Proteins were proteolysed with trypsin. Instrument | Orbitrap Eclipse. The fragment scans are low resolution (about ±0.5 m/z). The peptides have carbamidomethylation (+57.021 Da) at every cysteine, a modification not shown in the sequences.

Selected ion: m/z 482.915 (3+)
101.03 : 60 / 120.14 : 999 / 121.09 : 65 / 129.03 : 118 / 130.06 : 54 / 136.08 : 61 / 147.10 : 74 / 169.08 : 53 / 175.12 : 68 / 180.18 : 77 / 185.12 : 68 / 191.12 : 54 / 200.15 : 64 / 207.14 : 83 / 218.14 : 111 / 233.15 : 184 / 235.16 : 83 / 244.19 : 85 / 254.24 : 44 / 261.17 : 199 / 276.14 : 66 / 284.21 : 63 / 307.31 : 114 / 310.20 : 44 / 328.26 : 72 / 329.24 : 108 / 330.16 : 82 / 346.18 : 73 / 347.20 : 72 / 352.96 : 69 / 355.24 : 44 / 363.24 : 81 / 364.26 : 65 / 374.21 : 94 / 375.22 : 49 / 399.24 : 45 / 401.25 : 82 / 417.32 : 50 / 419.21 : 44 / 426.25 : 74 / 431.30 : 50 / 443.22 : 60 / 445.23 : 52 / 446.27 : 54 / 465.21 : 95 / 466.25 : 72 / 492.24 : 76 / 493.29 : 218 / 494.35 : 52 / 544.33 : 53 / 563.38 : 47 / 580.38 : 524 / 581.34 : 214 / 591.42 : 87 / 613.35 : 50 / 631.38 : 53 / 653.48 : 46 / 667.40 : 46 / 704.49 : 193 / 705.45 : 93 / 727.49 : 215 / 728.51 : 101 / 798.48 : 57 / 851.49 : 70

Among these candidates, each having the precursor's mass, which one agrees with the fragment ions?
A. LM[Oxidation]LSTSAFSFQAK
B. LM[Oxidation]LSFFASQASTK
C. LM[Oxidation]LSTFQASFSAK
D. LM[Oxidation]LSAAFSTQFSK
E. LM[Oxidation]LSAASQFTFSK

(A)

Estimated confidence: confident
Assigned peaks: 120.14 imm F | 129.03 y1-H2O | 147.10 y1 | 200.15 y2-H2O | 218.14 y2 | 233.15 a2 | 261.17 b2 | 328.26 y3-H2O | 329.24 y3-NH3 | 374.21 b3 | 493.29 y4 | 494.35 y4 isotope | 544.33 b5-H2O | 580.38 y5 | 581.34 y5 isotope | 667.40 y12++ | 727.49 y6 | 728.51 y6 isotope | 798.48 y7